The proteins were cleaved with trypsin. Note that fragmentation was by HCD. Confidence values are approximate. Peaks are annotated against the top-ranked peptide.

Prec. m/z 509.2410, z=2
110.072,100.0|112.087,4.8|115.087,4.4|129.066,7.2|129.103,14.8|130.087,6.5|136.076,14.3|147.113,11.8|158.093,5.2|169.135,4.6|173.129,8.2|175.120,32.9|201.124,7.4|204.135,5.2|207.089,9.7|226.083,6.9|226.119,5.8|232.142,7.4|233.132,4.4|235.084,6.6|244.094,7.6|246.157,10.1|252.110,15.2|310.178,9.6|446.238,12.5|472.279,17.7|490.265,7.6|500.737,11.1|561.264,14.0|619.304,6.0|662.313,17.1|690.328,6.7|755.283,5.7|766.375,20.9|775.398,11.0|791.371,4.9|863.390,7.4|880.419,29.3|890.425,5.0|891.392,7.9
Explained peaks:
ion	m/z
y1 +R	175.120
y4 +LSD	490.265
y5 +E	619.304
y6 +F	766.375
y7 +N	880.419
b2 +HN	252.110
y1-17	158.093
y7-17	863.390
b2-17	235.084
internal LS-28	173.129
internal LS	201.124
immonium H	110.072
immonium R-17	112.087
Plausible peptides:
- HNFELSDR 99%
Mods: none; Formula: C43H64N14O15; Monoisotopic mass: 1016.4676 Da; Precursor error: -0.1 ppm; Matched intensity: 51%; Bonds covered: 5 of 7; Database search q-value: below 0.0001; Stretches of unproven order: L5-D7